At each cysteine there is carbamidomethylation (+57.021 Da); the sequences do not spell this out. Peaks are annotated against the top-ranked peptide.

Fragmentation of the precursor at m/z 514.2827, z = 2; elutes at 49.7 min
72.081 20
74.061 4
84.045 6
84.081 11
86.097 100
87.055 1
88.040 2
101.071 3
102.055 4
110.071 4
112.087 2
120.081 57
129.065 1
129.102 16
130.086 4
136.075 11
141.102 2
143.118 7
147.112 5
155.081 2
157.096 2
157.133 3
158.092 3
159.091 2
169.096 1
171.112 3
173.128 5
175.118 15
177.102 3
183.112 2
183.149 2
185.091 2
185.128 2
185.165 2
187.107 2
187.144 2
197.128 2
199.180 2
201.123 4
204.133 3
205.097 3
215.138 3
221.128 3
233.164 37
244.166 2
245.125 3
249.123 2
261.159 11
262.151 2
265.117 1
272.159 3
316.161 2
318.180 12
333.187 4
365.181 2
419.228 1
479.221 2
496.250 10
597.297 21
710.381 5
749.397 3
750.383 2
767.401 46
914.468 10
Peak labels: 74.061: immonium T, 86.097: immonium L/I, 112.087: immonium R-NH3, 120.081: immonium F, 136.075: immonium Y, 143.118: internal GL-CO, 158.092: y1-NH3, 171.112: internal GL, 175.118: y1, 177.102: internal FG-CO, 187.144: internal LT-CO, 197.128: internal LT-H2O, 205.097: internal FG, 215.138: internal LT, 233.164: a2, 245.125: y2-NH3, 261.159: b2, 262.151: y2, 265.117: internal TY, 272.159: internal GLT, 316.161: y3-NH3, 318.180: b3, 333.187: y3, 419.228: internal FGLT, 479.221: y4-NH3, 496.250: y4, 597.297: y5, 710.381: y6, 749.397: y7-H2O, 767.401: y7, 914.468: y8
Possible peptides:
#1 LFGLTYASR (prob. 99%)
Modifications: none | Theoretical neutral mass: 1026.5498 Da | Intensity explained: 75% | Bonds covered: 8 of 8 | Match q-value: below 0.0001 | Precursor neutral mass: 1026.551 Da | Residues whose order the peaks leave open: none

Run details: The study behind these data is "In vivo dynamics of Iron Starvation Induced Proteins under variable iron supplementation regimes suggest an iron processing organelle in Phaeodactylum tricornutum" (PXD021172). The origin of the sample is Phaeodactylum tricornutum. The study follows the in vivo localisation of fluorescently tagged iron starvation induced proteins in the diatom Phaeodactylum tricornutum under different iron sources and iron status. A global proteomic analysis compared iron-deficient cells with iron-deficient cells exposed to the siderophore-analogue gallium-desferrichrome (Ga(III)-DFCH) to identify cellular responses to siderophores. Experimental condition: material: cells. The proteins had been digested by trypsin. Instrument: Q Exactive Plus.